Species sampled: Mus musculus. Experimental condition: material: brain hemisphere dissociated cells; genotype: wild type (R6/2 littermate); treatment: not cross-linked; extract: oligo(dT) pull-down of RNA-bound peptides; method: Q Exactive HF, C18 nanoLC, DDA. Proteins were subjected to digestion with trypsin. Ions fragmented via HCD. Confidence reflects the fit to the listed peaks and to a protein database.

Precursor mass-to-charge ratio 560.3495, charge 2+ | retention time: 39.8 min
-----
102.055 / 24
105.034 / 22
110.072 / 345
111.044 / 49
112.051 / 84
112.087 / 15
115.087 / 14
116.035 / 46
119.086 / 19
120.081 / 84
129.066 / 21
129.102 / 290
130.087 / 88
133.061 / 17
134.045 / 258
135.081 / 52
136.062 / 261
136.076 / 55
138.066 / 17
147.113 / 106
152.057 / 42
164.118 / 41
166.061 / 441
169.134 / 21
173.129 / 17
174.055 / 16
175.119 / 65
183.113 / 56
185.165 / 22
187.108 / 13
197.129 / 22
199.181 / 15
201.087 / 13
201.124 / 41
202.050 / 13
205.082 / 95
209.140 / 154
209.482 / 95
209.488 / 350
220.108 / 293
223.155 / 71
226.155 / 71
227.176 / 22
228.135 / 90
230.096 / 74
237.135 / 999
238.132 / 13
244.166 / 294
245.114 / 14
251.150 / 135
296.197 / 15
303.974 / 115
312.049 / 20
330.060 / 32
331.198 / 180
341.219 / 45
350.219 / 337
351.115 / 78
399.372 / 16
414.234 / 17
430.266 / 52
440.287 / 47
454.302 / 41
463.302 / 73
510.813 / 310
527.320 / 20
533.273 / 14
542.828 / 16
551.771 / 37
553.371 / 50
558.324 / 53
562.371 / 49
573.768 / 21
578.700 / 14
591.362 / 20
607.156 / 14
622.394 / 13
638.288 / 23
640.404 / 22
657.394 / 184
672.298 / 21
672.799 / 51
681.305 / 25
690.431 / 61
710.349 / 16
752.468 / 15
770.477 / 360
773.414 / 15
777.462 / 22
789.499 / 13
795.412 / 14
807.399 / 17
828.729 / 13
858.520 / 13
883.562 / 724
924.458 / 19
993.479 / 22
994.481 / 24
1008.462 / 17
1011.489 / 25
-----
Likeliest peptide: VHLIVQVSPK - 99%
Mods: none | Calculated monoisotopic mass: 1118.6812 Da | Precursor error: +2.9 ppm | Cleavages seen: 9 of 9 | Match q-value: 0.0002 | Protein match: Neurotrimin (Ntm, Q99PJ0) | Residues: 128-137 | Organism: Mus musculus | Precursor neutral mass: 1118.684 Da
Fragment ions: {"147.113": "y1", "244.166": "y2", "331.198": "y3", "430.266": "y4", "558.324": "y5", "657.394": "y6", "770.477": "y7", "883.562": "y8", "510.813": "y9++", "237.135": "b2", "350.219": "b3", "463.302": "b4", "562.371": "b5", "690.431": "b6", "789.499": "b7", "129.102": "y1-H2O", "130.087": "y1-NH3", "226.155": "y2-H2O", "752.468": "y7-H2O", "858.520": "b8-H2O", "209.140": "a2", "187.108": "internal VS", "199.181": "internal LI-CO", "223.155": "internal HL-CO", "227.176": "internal LI", "228.135": "internal VQ", "251.150": "internal HL", "341.219": "internal IVQ", "414.234": "internal VQVS", "440.287": "internal IVQV", "454.302": "internal LIVQ", "110.072": "imm(H)"}